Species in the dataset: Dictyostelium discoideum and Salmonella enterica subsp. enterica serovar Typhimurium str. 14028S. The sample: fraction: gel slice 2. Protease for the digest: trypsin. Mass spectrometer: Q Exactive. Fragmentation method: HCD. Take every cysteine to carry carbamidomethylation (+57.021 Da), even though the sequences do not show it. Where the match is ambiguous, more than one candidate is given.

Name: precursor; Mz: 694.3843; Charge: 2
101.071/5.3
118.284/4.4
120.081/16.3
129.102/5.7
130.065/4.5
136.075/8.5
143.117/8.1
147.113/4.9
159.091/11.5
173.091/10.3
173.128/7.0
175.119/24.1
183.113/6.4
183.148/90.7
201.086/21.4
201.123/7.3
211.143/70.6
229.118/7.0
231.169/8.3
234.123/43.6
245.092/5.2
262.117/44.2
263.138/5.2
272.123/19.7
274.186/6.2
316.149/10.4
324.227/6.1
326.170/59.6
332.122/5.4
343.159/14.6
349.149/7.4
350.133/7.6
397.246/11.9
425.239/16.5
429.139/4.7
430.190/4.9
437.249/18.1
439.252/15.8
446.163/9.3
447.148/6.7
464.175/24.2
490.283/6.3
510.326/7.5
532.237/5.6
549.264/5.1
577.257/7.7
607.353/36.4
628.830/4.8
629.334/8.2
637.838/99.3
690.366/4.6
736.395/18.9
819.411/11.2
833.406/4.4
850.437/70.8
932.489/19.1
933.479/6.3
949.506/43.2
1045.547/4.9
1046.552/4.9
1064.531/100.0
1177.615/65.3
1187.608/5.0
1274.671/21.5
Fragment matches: y1 +R at 175.12, y2 +V at 274.19, y3 +Y at 437.25, y5 +GI at 607.35, y6 +E at 736.40, y7 +N at 850.44, y8 +V at 949.51, y9 +D at 1064.53, y10 +L at 1177.62, y11 +P at 1274.67, y11 2+ at 637.84, b2 +IP at 211.14, b3 +L at 324.23, b4 +D at 439.25, y7-NH3 at 833.41, y11-H2O 2+ at 628.83, a2 at 183.15, internal-LD-CO at 201.12, internal-LD at 229.12, internal-YV at 263.14, internal-PLD at 326.17, internal-VNE at 343.16, internal-PLDV at 425.24, imm Y at 136.08
Match: IPLDVNEGIYVR
Conf.: very high
Chemical formula: C63H102N16O19
Monoisotopic mass: 1386.7507 Da
Intensity explained: 66%
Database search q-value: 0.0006
Neutral mass: 1386.754 Da